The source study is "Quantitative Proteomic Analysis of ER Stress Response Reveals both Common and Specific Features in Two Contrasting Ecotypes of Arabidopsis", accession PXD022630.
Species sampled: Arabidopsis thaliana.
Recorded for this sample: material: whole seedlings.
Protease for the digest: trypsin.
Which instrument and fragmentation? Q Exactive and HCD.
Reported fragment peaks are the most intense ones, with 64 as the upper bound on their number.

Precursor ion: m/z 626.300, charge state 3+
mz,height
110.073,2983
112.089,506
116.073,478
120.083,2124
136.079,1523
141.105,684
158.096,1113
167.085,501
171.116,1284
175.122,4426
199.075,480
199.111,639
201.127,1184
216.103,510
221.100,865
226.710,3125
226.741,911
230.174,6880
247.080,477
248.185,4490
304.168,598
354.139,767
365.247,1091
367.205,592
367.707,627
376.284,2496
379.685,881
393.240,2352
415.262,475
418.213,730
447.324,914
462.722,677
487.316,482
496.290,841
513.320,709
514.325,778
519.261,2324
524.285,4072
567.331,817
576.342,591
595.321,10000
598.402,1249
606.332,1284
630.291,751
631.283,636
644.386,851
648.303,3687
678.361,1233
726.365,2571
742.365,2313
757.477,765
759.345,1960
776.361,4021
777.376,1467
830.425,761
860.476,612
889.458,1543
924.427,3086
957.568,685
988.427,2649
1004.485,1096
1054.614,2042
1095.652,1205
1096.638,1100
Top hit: [TMT6plex]-YMAMM[Oxidation]DLQETNER - medium; or [TMT6plex]-YMAM[Oxidation]MDLQETNER - very low
The peaks do not settle the modification site.
Peak assignments for the first candidate:
175.12,y1
304.17,y2
418.21,y3
519.26,y4
648.30,y5
776.36,y6
889.46,y7
1004.49,y8
393.24,b1
524.29,b2
595.32,b3
726.37,b4
988.43,b6
158.10,y1-17
630.29,y5-18
631.28,y5-17
759.35,y6-17
379.69,y6-18(2+)
924.43,b6-64
365.25,a1
496.29,a2
567.33,a3
216.10,int. TN
112.09,immonium R-17
136.08,immonium Y
230.17,cleaved tag
777.38,y6 M+1